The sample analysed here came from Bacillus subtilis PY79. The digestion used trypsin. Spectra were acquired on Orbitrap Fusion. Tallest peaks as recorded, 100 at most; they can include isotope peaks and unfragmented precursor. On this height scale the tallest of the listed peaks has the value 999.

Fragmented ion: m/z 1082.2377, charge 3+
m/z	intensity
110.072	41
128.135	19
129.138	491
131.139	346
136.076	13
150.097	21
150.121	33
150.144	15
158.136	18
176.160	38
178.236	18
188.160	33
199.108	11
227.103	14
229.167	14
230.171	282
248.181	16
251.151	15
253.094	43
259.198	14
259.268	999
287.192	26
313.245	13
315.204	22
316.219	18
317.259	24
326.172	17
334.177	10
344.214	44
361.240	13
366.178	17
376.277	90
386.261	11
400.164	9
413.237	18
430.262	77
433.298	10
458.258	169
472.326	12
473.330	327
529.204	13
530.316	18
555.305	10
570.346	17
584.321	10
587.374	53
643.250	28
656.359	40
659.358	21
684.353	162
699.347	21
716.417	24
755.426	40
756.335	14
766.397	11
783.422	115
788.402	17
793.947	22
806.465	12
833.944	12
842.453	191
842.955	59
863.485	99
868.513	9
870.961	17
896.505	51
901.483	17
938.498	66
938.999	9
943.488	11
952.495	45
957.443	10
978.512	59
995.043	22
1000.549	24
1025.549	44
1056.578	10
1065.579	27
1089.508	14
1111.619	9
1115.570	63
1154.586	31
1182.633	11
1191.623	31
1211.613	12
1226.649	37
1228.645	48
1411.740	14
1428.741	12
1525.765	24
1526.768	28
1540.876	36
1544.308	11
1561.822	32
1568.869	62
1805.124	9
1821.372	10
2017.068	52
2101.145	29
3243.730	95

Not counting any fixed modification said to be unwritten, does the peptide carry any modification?
Yes - a TMT 6/10/11-plex tag on the N-terminus, a TMT 6/10/11-plex tag on K11, deamidation on N12 and a TMT 6/10/11-plex tag on K23.

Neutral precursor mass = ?
Neutral mass: 3243.691 Da; formula: (m/z − 1.00728) × 3.

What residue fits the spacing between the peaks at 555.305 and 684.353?
A difference of 129.048 is observed; it matches glutamate (E), residue mass 129.043.

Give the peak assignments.
110.072	imm. H
128.135	reporter ion
129.138	reporter ion
131.139	reporter ion
136.076	imm. Y
199.108	internal PE-CO
227.103	internal PE
230.171	whole tag
251.151	internal IH
253.094	internal HD
259.198	a1
287.192	b1
316.219	a2
326.172	internal PEV
334.177	internal GYI
344.214	b2
366.178	internal IHD
376.277	y1
400.164	internal HDF
430.262	a3
458.258	b3
473.330	y2
529.204	internal HDFE
530.316	internal GK[+229.1629]N[+0.9840]
555.305	b4
570.346	y3-NH3
587.374	y3
656.359	a5
659.358	internal EGK[+229.1629]N[+0.9840]
684.353	b5
716.417	y4
755.426	a6
766.397	b6-NH3
783.422	b6
833.944	b12-NH3++
842.453	b12++
842.955	b12++ 13C
863.485	y5
868.513	a7
870.961	b13++
896.505	b7
943.488	b14-H2O++
952.495	b14++
978.512	y6
1025.549	b8
1056.578	b16-H2O++
1065.579	b16++
1115.570	y7
1154.586	b9
1191.623	b18++
1211.613	b10
1228.645	y8
1540.876	a11
1561.822	y11
1568.869	b11
2017.068	b15

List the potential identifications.
[+229.1629]-GGNPEVIEEGK[+229.1629]N[+0.9840]GYIIHDFENPK[+229.1629]
How sure: 99%